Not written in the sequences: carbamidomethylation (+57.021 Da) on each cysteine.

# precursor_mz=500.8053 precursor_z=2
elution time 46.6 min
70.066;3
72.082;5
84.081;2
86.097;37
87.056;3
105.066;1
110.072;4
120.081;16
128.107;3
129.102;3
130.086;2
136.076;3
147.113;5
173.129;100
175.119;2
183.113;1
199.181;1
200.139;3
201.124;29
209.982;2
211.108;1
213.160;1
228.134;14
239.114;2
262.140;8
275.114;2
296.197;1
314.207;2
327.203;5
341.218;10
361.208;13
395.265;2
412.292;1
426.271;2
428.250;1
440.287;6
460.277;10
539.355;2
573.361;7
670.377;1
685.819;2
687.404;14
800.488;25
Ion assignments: 147.113 -> y1, 262.140 -> y2, 361.208 -> y3, 460.277 -> y4, 573.361 -> y5, 687.404 -> y6, 800.488 -> y7, 201.124 -> b2, 314.207 -> b3, 428.250 -> b4, 129.102 -> y1-H2O, 130.086 -> y1-NH3, 670.377 -> y6-NH3, 183.113 -> b2-H2O, 296.197 -> b3-H2O, 173.129 -> a2, 200.139 -> LN-CO internal, 213.160 -> IV internal, 228.134 -> LN internal, 327.203 -> NIV internal, 341.218 -> ILN internal, 426.271 -> NIVV internal, 440.287 -> LNIV internal, 72.082 -> Imm-V, 84.081 -> Imm-K-NH3, 86.097 -> Imm-L/I, 87.056 -> Imm-N
Interpretation: SILNIVVDK
Estimated probability: 0.99
Mods: none
Monoisotopic mass: 999.5964 Da
Cleavages seen: 7 of 8
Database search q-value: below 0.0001
Order taken from the database: S1-I2

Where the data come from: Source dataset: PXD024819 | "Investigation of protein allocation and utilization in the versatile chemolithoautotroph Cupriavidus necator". The sample originates from Cupriavidus necator H16. Experimental condition: strain: H16 (DSM 428); genome: GCA_000009285.2; material: whole cells; setting: chemostat steady state; medium: minimal medium, ammonium limitation (fructose carbon source); dilution rate: 0.25 per hour. enzyme=trypsin. Instrument and fragmentation method: Q Exactive HF, HCD.